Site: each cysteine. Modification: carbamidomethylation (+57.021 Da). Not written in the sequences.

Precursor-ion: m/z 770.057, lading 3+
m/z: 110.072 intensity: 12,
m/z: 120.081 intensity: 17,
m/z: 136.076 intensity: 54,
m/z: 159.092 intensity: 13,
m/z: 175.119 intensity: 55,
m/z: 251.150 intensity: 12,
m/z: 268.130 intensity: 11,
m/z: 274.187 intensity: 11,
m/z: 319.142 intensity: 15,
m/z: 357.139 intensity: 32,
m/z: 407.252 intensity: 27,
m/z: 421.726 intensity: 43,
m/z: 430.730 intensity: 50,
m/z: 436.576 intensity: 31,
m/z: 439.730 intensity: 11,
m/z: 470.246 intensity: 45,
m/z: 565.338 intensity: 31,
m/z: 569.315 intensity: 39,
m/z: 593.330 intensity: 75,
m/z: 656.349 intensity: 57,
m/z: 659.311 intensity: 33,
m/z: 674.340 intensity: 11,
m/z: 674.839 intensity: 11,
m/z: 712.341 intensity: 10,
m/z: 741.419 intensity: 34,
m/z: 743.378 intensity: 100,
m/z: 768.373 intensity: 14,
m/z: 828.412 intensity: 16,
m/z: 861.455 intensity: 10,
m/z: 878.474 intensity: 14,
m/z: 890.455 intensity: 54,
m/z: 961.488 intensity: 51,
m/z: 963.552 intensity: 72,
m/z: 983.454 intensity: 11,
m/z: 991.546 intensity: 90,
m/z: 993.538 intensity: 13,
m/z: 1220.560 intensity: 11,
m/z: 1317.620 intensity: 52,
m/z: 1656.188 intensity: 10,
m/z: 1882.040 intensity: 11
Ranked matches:
1) RLHWPTSLPSGDAFSSVGTHR	very high
Molecular formula: C102H154N32O30; Calculated monoisotopic mass: 2307.1509 Da; Species: Homo sapiens; Neutral mass: 2307.149 Da; Order not shown by the fragments: R1-H3, P5-S7, S10-D12, G18-H20
Ions assigned: 110.072: immonium H, 120.081: immonium F, 159.092: immonium W, 175.119: y(1), 251.150: int LH, 357.139: int PSGD, 407.252: b(3), 430.730: b(7)-H2O++, 439.730: b(7)++, 470.246: y(4), 565.338: a(4), 569.315: y(5), 593.330: b(4), 656.349: y(6), 659.311: y(13)++, 674.340: b(12)++, 674.839: b(12)++ iso1, 743.378: y(7), 878.474: b(7), 890.455: y(8), 961.488: y(9), 963.552: a(8), 991.546: b(8), 1220.560: y(12), 1317.620: y(13)

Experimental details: Organism of origin: Homo sapiens. These are HCD spectra.